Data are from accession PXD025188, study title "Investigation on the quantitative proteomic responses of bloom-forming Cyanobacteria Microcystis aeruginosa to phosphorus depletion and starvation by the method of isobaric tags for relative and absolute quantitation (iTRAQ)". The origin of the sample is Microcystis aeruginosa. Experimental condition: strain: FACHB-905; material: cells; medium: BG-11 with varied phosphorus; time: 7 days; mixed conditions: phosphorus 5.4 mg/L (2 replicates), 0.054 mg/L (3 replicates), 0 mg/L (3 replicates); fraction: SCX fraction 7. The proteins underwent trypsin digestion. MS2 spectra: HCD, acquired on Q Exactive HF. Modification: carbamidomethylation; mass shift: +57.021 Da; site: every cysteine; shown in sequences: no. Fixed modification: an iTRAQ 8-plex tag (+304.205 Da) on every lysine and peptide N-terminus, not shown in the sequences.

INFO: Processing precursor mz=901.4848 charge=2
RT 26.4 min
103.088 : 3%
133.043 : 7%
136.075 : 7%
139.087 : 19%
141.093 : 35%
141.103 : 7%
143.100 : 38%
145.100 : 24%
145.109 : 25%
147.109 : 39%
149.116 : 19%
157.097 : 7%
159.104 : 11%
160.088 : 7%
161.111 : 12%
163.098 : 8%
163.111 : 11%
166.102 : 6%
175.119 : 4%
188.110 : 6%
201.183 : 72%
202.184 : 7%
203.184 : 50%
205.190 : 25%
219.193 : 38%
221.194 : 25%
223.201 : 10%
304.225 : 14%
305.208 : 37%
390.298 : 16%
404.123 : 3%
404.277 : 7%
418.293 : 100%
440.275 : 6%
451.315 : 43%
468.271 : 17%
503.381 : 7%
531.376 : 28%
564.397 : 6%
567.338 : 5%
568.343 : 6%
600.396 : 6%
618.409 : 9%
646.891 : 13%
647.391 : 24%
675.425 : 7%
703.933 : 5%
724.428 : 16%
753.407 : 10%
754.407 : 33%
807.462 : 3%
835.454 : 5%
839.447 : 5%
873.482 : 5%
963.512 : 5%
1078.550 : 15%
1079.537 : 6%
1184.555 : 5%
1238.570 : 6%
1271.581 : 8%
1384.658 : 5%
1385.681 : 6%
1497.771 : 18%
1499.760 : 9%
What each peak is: 451.315 y1 +K | 564.397 y2 +L | 724.428 y3 +C | 839.447 y4 +D | 1184.555 y7 +GCQ | 1271.581 y8 +S | 1384.658 y9 +L | 418.293 b1 +L | 531.376 b2 +L | 618.409 b3 +S | 675.425 b4 +G | 835.454 b5 +C | 963.512 b6 +Q | 1078.550 b7 +D | 1238.570 b8 +C | 600.396 b3-H2O | 390.298 a1 | 503.381 a2 | 807.462 a5 | 404.123 CQD internal | 133.043 immonium C(cam) | 305.208 whole tag
Interpretation: LLSGCQDCLK
Confidence in the match: 99%
Elemental formula: C62[13C]14H132N20[15N]2O23S2
Calculated mass: 1800.9687 Da
Backbone bonds with an ion: 9 of 9
From protein: 6,7-dimethyl-8-ribityllumazine synthase (ribH, B0JLM0)
Location: 32-41